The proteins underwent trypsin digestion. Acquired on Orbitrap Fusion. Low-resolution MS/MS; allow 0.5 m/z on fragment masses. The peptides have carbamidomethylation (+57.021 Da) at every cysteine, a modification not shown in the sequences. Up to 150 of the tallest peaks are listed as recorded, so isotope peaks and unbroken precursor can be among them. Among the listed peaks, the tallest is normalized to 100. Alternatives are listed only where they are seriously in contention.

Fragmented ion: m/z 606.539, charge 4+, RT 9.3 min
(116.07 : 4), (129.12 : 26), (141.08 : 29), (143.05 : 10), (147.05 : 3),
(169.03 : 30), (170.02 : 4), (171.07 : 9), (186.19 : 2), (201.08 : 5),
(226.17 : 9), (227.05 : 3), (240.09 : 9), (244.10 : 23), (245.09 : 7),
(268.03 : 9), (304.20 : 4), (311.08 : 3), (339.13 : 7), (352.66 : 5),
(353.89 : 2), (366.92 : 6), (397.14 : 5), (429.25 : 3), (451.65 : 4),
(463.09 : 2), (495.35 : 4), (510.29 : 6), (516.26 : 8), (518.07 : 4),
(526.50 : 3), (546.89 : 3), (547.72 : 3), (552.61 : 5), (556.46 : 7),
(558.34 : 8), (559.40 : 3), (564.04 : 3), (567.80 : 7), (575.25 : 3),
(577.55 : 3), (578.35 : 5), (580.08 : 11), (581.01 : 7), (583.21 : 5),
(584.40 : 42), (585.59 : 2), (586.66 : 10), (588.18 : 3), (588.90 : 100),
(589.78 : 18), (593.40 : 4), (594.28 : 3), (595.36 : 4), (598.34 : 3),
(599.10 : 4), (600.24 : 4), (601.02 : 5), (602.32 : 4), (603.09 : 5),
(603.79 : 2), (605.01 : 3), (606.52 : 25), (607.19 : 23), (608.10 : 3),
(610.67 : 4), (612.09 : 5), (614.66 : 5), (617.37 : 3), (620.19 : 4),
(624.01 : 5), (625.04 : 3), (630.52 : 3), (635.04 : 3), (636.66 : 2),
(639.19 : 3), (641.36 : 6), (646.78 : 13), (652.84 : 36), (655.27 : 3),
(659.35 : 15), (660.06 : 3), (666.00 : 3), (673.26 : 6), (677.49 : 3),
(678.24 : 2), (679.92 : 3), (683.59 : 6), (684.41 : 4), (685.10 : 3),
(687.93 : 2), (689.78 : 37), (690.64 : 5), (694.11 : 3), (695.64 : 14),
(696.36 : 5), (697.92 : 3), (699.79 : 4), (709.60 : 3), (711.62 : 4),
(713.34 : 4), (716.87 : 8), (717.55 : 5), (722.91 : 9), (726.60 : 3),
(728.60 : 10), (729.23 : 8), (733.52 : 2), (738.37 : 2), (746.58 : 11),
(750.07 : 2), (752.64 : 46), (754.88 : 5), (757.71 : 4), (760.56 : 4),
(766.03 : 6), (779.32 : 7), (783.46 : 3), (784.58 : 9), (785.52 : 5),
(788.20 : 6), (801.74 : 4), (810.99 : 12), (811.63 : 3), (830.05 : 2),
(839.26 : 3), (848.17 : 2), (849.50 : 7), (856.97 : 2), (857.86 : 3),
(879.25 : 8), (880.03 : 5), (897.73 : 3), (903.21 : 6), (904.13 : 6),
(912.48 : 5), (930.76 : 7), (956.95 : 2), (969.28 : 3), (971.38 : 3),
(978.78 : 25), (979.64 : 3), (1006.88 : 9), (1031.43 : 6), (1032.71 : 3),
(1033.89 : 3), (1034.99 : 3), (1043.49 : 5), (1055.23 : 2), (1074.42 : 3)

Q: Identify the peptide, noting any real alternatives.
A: APAVEPTHSTDASQKDDDEGKPK
Conf.: 99%

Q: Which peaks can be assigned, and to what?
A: y1+ (147.05); y2+ (244.10); y4+ (429.25); y5+ (558.34); y6+ (673.26); y9+ (1031.43); y9++ (516.26); y12++ (659.35); y13++ (716.87); y15++ (810.99); y16+++ (586.66); y18++ (978.78); y18+++ (652.84); y19+++ (695.64); y21+++ (752.64); b2+ (169.03); b3+ (240.09); b4+ (339.13); b12++ (588.90); b17+++ (584.40); y1-H2O+ (129.12); y2-H2O+ (226.17); y19-H2O+++ (689.78); a2+ (141.08); y5+ M+1 (559.40)

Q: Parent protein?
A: IP13529p (anon-21Cb, Q9VPM7, Drosophila melanogaster), residues 60 to 82 (shared; other genes: 1).

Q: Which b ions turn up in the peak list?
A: b2, b3, b4, b12 and b17.

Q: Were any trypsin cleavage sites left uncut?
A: The number of missed sites is 1: after K15.

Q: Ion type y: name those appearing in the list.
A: y1, y2, y4, y5, y6, y9, y12, y13, y15, y16, y18, y19 and y21.